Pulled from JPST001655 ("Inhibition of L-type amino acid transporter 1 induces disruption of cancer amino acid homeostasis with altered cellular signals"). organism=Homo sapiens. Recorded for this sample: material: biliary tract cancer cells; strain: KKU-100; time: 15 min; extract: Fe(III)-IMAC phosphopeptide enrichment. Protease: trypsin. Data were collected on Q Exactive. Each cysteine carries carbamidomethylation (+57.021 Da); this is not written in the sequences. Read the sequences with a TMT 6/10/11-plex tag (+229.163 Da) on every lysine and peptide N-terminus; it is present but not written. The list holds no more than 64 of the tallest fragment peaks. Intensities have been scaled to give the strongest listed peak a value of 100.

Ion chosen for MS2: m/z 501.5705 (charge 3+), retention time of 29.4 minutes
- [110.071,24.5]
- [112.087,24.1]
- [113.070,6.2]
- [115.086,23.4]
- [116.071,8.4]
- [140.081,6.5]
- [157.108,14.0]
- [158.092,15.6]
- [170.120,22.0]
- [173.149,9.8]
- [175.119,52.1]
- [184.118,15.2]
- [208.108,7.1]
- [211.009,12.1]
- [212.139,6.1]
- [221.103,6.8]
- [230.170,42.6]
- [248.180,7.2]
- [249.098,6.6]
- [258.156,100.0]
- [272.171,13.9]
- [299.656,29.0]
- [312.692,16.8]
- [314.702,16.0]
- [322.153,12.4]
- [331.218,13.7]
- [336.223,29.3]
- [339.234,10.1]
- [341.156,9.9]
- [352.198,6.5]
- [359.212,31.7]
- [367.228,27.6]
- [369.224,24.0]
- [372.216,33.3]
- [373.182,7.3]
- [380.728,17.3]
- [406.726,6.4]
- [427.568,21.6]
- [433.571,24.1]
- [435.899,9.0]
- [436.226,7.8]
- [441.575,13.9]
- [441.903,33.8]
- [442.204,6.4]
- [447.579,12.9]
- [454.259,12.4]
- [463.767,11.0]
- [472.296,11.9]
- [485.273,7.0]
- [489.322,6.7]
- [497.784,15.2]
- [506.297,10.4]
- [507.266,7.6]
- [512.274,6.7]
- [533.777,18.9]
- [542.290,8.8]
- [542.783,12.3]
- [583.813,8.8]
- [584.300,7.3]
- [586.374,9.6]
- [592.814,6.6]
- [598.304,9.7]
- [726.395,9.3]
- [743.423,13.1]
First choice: ELRDS(ph)RDM(ox)R [99%]
Calculated mass: 1501.6911 Da | Intensity explained: 40% | Bond coverage: 6 of 8 | Organism: Homo sapiens | Neutral mass: 1501.690 Da | Order not fixed by the main ion series: S5-D7
Annotation:
- [110.071,24.5] = none
- [112.087,24.1] = imm. R-NH3
- [113.070,6.2] = none
- [115.086,23.4] = none
- [116.071,8.4] = none
- [140.081,6.5] = none
- [157.108,14.0] = y1-H2O
- [158.092,15.6] = y1-NH3
- [170.120,22.0] = none
- [173.149,9.8] = none
- [175.119,52.1] = y1
- [184.118,15.2] = none
- [208.108,7.1] = none
- [211.009,12.1] = none
- [212.139,6.1] = none
- [221.103,6.8] = none
- [230.170,42.6] = whole tag
- [248.180,7.2] = none
- [249.098,6.6] = none
- [258.156,100.0] = y2-CH4SO
- [272.171,13.9] = none
- [299.656,29.0] = none
- [312.692,16.8] = none
- [314.702,16.0] = b3++
- [322.153,12.4] = y2
- [331.218,13.7] = a1
- [336.223,29.3] = none
- [339.234,10.1] = none
- [341.156,9.9] = none
- [352.198,6.5] = none
- [359.212,31.7] = b1
- [367.228,27.6] = none
- [369.224,24.0] = none
- [372.216,33.3] = b4++
- [373.182,7.3] = y3-CH4SO
- [380.728,17.3] = none
- [406.726,6.4] = b5-H3PO4++
- [427.568,21.6] = none
- [433.571,24.1] = none
- [435.899,9.0] = none
- [436.226,7.8] = none
- [441.575,13.9] = none
- [441.903,33.8] = none
- [442.204,6.4] = none
- [447.579,12.9] = none
- [454.259,12.4] = none
- [463.767,11.0] = none
- [472.296,11.9] = b2
- [485.273,7.0] = none
- [489.322,6.7] = none
- [497.784,15.2] = none
- [506.297,10.4] = none
- [507.266,7.6] = none
- [512.274,6.7] = none
- [533.777,18.9] = none
- [542.290,8.8] = b7-H3PO4++
- [542.783,12.3] = none
- [583.813,8.8] = none
- [584.300,7.3] = none
- [586.374,9.6] = none
- [592.814,6.6] = none
- [598.304,9.7] = none
- [726.395,9.3] = b4-NH3
- [743.423,13.1] = b4